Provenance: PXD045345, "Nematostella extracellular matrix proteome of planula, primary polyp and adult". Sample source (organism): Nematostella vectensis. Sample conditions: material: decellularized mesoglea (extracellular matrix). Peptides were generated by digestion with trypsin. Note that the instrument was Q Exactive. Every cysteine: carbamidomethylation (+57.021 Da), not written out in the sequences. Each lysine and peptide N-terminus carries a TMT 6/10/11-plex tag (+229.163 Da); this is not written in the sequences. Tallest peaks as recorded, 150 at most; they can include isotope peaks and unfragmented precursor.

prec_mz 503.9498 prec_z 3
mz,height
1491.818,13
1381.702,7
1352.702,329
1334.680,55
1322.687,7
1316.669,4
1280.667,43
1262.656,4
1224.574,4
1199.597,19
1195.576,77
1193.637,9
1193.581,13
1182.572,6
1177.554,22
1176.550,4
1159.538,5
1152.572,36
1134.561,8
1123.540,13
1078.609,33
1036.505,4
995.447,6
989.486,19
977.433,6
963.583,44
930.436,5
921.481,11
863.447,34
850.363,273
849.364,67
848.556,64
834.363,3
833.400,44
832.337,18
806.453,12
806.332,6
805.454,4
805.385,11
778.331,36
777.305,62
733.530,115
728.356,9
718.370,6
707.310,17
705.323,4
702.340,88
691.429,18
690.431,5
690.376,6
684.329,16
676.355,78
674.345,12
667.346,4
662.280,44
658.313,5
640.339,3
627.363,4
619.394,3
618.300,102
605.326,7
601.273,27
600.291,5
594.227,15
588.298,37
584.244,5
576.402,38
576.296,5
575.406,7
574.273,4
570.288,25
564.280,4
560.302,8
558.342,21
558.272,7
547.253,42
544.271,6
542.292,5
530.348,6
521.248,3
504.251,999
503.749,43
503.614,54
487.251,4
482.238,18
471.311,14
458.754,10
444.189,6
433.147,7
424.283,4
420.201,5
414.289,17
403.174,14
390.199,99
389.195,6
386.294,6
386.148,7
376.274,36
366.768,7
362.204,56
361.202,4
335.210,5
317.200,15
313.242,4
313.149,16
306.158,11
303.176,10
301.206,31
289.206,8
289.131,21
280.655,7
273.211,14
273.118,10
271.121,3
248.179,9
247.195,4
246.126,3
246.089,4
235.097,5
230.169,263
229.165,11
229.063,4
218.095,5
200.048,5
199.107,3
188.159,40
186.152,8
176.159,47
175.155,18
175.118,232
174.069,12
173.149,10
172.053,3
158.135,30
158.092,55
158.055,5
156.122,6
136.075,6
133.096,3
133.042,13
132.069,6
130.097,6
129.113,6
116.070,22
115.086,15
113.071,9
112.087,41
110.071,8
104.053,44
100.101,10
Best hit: SDDDDKK
Conf.: 90%
Mods: only the fixed ones
Calculated monoisotopic mass: 1508.8291 Da
Bond coverage: 6 of 6
Protein match: Uncharacterized protein (NEMVEDRAFT_v1g246748, A7SQE6)
Position in protein: 532-538
Stretches of unproven order: none
What each peak is:
| m/z | ion |
|---|---|
| 376.274 | y1 |
| 733.530 | y2 |
| 848.556 | y3 |
| 963.583 | y4 |
| 1078.609 | y5 |
| 1193.637 | y6 |
| 317.200 | b1 |
| 547.253 | b3 |
| 662.280 | b4 |
| 777.305 | b5 |
| 1134.561 | b6 |
| 289.206 | a1 |
| 230.169 | intact tag |